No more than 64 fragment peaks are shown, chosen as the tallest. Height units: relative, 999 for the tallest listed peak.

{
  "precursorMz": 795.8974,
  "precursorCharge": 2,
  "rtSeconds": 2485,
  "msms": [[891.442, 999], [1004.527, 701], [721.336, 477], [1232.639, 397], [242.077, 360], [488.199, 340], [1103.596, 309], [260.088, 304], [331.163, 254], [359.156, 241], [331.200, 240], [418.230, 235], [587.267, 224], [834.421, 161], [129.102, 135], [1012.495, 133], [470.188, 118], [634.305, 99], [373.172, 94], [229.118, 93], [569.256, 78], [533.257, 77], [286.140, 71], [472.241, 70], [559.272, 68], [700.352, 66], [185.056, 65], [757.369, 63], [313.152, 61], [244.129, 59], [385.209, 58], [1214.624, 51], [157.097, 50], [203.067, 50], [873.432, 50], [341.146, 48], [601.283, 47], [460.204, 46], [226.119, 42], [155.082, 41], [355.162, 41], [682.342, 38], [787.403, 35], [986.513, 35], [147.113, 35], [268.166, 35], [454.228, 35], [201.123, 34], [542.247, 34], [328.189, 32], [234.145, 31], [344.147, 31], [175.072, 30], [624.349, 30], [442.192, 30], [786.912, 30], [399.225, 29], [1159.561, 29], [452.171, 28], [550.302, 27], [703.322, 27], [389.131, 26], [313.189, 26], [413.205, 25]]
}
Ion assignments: 147.11 [y1] | 234.15 [y2] | 331.20 [y3] | 418.23 [y4] | 533.26 [y5] | 634.31 [y6] | 721.34 [y7] | 834.42 [y8] | 891.44 [y9] | 1004.53 [y10] | 1103.60 [y11] | 1232.64 [y12] | 203.07 [b2] | 260.09 [b3] | 359.16 [b4] | 488.20 [b5] | 587.27 [b6] | 700.35 [b7] | 757.37 [b8] | 129.10 [y1-H2O] | 313.19 [y3-H2O] | 703.32 [y7-H2O] | 873.43 [y9-H2O] | 986.51 [y10-H2O] | 1214.62 [y12-H2O] | 185.06 [b2-H2O] | 242.08 [b3-H2O] | 341.15 [b4-H2O] | 470.19 [b5-H2O] | 569.26 [b6-H2O] | 682.34 [b7-H2O] | 175.07 [a2] | 331.16 [a4] | 460.20 [a5] | 559.27 [a6] | 157.10 [int GV] | 201.12 [int IS] | 226.12 [int SGV-H2O] | 229.12 [int VE] | 244.13 [int SGV] | 286.14 [int GVE] | 328.19 [int VEV] | 373.17 [int SGVE] | 385.21 [int GVEV] | 399.23 [int EVLG]
Peptide: DSGVEVLGISTDSPSK
Certainty: very strong
Mods: none
Protein match: thioredoxin-dependent peroxiredoxin (GPY51_01100, A0A6L9JEX2)
Location: 62-77

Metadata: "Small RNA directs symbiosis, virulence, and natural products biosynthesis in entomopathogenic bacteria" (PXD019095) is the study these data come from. organism=Photorhabdus laumondii. Protease: trypsin. Acquisition was done on Q Exactive.